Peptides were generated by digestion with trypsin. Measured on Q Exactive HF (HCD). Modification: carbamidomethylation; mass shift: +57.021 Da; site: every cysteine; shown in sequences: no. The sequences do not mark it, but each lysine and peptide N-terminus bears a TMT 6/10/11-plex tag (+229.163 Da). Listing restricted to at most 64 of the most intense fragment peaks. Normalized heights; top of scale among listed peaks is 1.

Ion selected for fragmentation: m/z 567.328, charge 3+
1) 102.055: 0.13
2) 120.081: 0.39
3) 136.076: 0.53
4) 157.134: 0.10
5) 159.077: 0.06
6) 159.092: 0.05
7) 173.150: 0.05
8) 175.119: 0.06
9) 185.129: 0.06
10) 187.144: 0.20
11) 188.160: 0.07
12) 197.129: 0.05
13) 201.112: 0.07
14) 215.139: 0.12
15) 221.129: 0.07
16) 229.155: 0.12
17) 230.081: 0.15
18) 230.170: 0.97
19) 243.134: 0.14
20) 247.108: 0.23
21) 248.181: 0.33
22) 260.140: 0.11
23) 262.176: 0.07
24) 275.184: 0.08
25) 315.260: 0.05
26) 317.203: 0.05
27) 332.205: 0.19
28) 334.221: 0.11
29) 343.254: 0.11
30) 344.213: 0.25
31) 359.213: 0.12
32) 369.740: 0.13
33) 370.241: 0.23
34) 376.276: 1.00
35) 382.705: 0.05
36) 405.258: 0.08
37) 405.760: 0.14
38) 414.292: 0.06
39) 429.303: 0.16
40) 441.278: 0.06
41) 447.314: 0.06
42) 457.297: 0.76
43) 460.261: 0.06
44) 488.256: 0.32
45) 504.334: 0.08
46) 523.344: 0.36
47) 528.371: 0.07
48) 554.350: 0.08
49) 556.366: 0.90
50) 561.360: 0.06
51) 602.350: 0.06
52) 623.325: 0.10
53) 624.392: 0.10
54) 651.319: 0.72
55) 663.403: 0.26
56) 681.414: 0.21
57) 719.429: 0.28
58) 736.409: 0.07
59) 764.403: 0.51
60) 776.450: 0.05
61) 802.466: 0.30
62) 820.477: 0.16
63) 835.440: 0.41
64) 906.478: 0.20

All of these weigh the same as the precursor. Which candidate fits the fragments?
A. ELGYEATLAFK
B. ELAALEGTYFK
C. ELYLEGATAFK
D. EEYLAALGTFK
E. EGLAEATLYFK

EEYLAALGTFK, choice D. b and y ions matched: 4 for A, 4 for B, 4 for C, 11 for D and 4 for E.

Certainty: 0.99
Assigned peaks:
* 102.055 = immonium E
* 120.081 = immonium F
* 136.076 = immonium Y
* 157.134 = int LA-CO
* 159.077 = int GT
* 185.129 = int LA
* 230.170 = tag ion
* 262.176 = y2(2+)
* 332.205 = y4-H2O(2+)
* 359.213 = b1
* 376.276 = y1
* 460.261 = a2
* 488.256 = b2
* 523.344 = y2
* 623.325 = a3
* 624.392 = y3
* 651.319 = b3
* 663.403 = y4-H2O
* 681.414 = y4
* 736.409 = a4
* 764.403 = b4
* 835.440 = b5
* 906.478 = b6